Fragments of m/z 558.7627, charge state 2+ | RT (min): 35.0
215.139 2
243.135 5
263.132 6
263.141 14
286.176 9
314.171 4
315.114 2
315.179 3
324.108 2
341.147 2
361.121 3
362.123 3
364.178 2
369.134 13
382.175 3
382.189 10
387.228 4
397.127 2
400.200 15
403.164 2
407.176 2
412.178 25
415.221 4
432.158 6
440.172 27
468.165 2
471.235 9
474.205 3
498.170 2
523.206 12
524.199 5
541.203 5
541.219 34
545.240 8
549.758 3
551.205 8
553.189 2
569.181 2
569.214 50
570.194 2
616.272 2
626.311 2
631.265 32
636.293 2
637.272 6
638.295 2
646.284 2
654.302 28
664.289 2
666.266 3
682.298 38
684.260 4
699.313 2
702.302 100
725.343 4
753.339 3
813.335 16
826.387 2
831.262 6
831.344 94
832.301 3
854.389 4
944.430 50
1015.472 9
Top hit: TALEAC[Carbamidomethyl]AHPF
Probability: 99%
Calculated mass: 1115.5070 Da; Share of listed intensity explained: 60%; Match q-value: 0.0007; Termini: one end was not made by the enzyme
Fragment assignments:
215.139 2 internal LE-CO
243.135 5 internal LE
263.132 6 none
263.141 14 y2
286.176 9 b3
314.171 4 internal ALE
315.114 2 none
315.179 3 none
324.108 2 none
341.147 2 none
361.121 3 internal EAC[Carbamidomethyl]
362.123 3 none
364.178 2 none
369.134 13 internal C[Carbamidomethyl]AH
382.175 3 none
382.189 10 y3-H2O
387.228 4 none
397.127 2 none
400.200 15 y3
403.164 2 none
407.176 2 y7-H2O^2
412.178 25 none
415.221 4 b4
432.158 6 internal EAC[Carbamidomethyl]A
440.172 27 internal AC[Carbamidomethyl]AH
468.165 2 none
471.235 9 y4
474.205 3 internal LEAC[Carbamidomethyl]
498.170 2 none
523.206 12 none
524.199 5 none
541.203 5 none
541.219 34 none
545.240 8 none
549.758 3 prec-H2O^2
551.205 8 none
553.189 2 none
569.181 2 none
569.214 50 none
570.194 2 none
616.272 2 none
626.311 2 none
631.265 32 y5
636.293 2 none
637.272 6 none
638.295 2 none
646.284 2 b6
654.302 28 none
664.289 2 none
666.266 3 none
682.298 38 none
684.260 4 none
699.313 2 b7-H2O
702.302 100 y6
725.343 4 none
753.339 3 none
813.335 16 y7-H2O
826.387 2 a8
831.262 6 none
831.344 94 y7
832.301 3 none
854.389 4 b8
944.430 50 y8
1015.472 9 y9

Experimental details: Species sampled: Arabidopsis thaliana. Digestion: chymotrypsin.